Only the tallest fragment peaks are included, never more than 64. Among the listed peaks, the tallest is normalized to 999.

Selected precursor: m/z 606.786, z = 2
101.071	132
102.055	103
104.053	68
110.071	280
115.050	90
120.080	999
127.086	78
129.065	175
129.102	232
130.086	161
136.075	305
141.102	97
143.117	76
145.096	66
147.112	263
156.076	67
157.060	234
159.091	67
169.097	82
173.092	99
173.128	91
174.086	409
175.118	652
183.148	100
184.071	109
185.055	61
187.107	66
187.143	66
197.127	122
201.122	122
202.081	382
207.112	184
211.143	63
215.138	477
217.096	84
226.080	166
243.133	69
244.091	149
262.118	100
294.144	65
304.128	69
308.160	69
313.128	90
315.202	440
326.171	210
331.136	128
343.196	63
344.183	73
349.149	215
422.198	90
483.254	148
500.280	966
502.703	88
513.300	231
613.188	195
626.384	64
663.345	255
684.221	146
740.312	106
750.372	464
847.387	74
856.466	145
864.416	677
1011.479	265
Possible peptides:
  NSFNSYPLDR (0.95)
Theoretical neutral mass: 1211.5571 Da | Intensity explained: 53% | Cleavages seen: 6 of 9
Annotated peaks:
120.080 immonium F
500.280 y4
864.416 y7
175.118 y1
750.372 y6
174.086 a2
202.081 b2
136.075 immonium Y
1011.479 y8
663.345 y5
349.149 b3
326.171 int. PLD
483.254 y4-17
331.136 b3-18
184.071 b2-18
183.148 int. PL-28
262.118 int. FN
847.387 y7-17
211.143 int. PL
185.055 b2-17

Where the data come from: Cleaved with trypsin. Mass spectrometer: Q Exactive. Note that fragments of known charge are reported as if singly charged.